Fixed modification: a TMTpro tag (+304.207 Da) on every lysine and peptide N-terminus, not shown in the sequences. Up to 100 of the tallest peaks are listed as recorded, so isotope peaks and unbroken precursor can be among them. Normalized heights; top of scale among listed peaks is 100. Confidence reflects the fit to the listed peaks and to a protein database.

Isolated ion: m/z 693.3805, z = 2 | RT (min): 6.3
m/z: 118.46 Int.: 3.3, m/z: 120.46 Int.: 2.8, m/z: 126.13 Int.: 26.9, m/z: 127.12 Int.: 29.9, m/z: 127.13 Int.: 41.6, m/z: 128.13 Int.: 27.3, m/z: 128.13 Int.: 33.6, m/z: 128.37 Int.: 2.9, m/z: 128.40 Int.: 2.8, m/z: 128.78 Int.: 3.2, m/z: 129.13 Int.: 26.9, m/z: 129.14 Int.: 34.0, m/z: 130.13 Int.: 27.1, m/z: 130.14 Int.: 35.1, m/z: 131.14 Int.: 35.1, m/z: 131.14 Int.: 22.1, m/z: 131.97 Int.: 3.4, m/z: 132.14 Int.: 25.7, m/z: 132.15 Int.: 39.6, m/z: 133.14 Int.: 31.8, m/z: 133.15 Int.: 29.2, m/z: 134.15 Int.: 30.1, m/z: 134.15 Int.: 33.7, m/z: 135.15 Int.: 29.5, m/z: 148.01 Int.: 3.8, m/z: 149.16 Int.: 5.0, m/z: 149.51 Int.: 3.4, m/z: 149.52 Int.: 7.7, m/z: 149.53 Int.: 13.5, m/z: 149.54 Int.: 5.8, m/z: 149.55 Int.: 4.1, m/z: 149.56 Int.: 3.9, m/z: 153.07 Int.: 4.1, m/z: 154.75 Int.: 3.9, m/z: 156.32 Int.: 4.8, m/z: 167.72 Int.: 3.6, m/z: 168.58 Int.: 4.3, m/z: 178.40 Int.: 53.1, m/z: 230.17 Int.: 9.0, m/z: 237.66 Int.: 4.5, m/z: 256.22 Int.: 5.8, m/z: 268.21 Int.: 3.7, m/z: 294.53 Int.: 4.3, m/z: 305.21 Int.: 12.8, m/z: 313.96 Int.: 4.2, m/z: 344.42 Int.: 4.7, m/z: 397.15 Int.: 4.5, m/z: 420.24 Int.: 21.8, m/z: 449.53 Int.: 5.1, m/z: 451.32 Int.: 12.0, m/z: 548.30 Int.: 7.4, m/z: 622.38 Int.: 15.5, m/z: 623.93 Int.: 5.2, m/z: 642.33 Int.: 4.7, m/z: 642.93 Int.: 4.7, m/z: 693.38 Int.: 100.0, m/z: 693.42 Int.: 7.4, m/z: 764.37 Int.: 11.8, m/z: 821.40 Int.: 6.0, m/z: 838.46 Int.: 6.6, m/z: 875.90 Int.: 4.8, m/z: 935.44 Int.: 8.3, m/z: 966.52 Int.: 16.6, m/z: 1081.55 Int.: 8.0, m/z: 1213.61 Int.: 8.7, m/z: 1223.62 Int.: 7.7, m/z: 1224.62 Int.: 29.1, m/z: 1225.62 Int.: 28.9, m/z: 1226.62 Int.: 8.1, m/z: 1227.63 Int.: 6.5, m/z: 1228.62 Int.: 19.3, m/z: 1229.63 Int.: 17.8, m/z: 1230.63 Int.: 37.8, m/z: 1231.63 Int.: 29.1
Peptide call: DQSEGNK
Conf.: 0.95
Modified residues: only the fixed ones
Elemental formula: C45[13C]14H98N12[15N]4O21
Monoisotopic mass: 1384.7444 Da
Precursor error: +1.5 ppm
Matched intensity: 65%
Bonds covered: 5 of 6
Protein's organism: Saccharomyces cerevisiae
Neutral mass: 1384.746 Da
Stretches of unproven order: S3-E4
Assigned peaks: tag reporter at 126.13, tag reporter at 127.12, tag reporter at 127.13, tag reporter at 128.13, tag reporter at 128.13, tag reporter at 129.13, tag reporter at 129.14, tag reporter at 130.13, tag reporter at 130.14, tag reporter at 131.14, tag reporter at 131.14, tag reporter at 132.14, tag reporter at 132.15, tag reporter at 133.14, tag reporter at 133.15, tag reporter at 134.15, tag reporter at 134.15, tag reporter at 135.15, cleaved tag at 305.21, b1 at 420.24, y1 at 451.32, b2 at 548.30, y3 at 622.38, prec²⁺ at 693.38, b4 at 764.37, b5 at 821.40, y5 at 838.46, b6 at 935.44, y6 at 966.52

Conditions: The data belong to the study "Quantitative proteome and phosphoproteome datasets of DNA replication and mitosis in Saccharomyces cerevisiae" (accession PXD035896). The sample was sourced from Saccharomyces cerevisiae. The sample: strain: W303; material: cells; genotype: wild type; medium: YEPD (yeast extract, peptone, glucose); method: TMT isobaric labelling. The digesting enzyme was trypsin. Fragmentation method: HCD.